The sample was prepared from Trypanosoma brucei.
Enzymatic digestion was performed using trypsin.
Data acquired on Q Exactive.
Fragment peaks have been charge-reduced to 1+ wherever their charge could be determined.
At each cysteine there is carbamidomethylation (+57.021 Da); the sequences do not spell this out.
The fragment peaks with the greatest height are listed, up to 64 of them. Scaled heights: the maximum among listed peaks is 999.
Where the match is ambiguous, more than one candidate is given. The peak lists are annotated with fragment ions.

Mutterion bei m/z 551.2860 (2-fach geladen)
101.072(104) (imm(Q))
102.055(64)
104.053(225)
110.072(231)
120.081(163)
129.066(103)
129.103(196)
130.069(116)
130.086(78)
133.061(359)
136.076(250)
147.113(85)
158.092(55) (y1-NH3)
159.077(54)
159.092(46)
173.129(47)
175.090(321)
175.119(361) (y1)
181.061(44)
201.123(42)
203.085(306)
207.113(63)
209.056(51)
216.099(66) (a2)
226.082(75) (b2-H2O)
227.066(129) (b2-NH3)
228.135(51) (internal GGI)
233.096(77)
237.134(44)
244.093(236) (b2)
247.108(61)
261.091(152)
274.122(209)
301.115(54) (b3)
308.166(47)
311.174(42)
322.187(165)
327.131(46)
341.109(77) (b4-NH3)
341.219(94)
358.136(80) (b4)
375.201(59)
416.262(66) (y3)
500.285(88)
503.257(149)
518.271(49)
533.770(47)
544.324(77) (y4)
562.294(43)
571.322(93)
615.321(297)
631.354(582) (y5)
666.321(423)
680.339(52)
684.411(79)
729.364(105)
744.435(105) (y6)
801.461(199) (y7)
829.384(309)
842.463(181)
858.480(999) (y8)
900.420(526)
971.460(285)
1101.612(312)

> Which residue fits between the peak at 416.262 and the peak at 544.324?
The two peaks differ by 128.062; this matches glutamine (Q), residue mass 128.059.

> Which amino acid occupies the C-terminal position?
That is arginine (R).

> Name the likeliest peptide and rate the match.
DQGGISQQLR
Probability correct: 0.99

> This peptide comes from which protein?
Chaperone protein DNAJ, putative (Tb09.211.1550, Q38E01), residues 242 to 251.

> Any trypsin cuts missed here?
Zero.

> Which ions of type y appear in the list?
y1, y3, y4, y5, y6, y7 and y8.

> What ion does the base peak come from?
m/z 858.480 corresponds to y8, i.e. the last 8 residues (GGISQQLR), charge 1+.